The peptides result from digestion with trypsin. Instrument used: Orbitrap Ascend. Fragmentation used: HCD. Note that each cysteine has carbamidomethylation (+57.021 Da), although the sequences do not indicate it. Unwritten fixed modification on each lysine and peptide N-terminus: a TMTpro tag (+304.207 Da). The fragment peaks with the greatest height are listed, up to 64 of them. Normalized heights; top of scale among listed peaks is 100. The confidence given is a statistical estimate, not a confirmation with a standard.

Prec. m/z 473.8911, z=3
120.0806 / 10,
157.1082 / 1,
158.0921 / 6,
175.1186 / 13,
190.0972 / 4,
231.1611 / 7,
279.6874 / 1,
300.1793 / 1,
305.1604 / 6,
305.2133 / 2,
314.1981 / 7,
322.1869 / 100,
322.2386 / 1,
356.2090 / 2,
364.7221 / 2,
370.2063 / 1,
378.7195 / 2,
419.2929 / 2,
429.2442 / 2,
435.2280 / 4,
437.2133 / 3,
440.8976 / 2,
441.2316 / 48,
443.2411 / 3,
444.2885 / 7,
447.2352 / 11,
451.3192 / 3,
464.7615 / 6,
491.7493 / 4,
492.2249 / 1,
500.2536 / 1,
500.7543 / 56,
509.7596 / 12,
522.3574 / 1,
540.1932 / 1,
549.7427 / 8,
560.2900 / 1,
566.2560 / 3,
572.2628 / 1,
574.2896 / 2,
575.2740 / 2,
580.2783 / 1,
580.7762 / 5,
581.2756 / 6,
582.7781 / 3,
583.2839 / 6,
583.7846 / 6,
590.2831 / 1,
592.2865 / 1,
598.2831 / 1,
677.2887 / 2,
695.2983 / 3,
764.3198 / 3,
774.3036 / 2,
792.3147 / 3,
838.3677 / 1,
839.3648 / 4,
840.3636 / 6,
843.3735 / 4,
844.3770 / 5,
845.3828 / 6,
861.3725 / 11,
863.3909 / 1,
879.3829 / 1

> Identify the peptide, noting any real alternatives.
- RPS[Phospho]EEDFR: 99%

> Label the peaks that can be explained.
120.0806 is F immonium | 157.1082 is y1-H2O | 158.0921 is y1-NH3 | 175.1186 is y1 | 231.1611 is b1++ | 279.6874 is b2++ | 305.1604 is y2-NH3 | 305.2133 is cleaved tag | 314.1981 is b3-H3PO4++ | 322.1869 is y2 | 378.7195 is b4-H3PO4++ | 437.2133 is y3 | 441.2316 is p-H3PO4+++ | 443.2411 is b5-H3PO4++ | 492.2249 is b5++ | 500.7543 is b6-H3PO4++ | 549.7427 is b6++ | 566.2560 is y4 | 574.2896 is b7-H3PO4++ | 677.2887 is y5-H2O | 695.2983 is y5 | 764.3198 is y6-H3PO4 | 861.3725 is y7-H3PO4

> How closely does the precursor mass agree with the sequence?
Referenced to the computed m/z of 473.8911, the error is -0.1 ppm.

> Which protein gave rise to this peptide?
RNA-binding protein 12B (RBM12B, Q8IXT5), residues 589 to 596.